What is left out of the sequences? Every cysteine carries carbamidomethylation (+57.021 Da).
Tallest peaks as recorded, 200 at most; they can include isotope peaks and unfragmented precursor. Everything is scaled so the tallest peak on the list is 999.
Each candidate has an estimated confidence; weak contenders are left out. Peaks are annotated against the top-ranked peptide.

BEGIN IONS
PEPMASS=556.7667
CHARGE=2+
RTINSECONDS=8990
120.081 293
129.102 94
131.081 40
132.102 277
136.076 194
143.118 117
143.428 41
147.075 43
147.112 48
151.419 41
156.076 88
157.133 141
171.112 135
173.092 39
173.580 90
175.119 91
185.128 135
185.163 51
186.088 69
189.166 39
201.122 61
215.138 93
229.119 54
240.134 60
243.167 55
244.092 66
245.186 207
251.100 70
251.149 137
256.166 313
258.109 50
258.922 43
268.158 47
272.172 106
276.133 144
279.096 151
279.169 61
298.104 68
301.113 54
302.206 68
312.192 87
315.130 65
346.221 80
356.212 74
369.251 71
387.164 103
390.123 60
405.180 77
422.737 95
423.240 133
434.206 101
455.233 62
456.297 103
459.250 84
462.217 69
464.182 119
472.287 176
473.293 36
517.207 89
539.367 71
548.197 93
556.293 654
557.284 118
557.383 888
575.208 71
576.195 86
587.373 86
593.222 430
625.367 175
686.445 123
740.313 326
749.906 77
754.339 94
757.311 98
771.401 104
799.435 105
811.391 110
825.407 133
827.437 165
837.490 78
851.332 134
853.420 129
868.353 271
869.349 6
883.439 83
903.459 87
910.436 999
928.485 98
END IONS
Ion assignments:
mz,ion
120.081,immonium F
132.102,y1+
136.076,immonium Y
245.186,y2+
251.100,a2+
279.096,b2+
301.113,int(DGQ)
315.130,int(GQE)
356.212,y3-NH3+
387.164,int(QEF-H2O)
405.180,int(QEF)
464.182,b4+
575.208,b5-H2O+
576.195,b5-NH3+
593.222,b5+
851.332,b7-NH3+
868.353,b7+
869.349,b7+ isotope
Peptide matches:
1. YDGQEFQIL (prob. 0.98)
Modified residues: none
Formula: C51H73N11O17
Calculated monoisotopic mass: 1111.5186 Da
Error: +0.2 ppm
Cleavages seen: 5 of 8
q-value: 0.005
Organism: Schaalia odontolytica

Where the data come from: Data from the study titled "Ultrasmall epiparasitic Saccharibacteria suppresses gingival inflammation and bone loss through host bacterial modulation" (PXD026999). The sample analysed here came from Schaalia odontolytica. The sample: material: cell wall; medium: brain heart infusion (BHI) broth; time: 24 h growth; extract: mutanolysin-released cell wall proteins. Digested with trypsin. Mass spectrometer used: Orbitrap Fusion.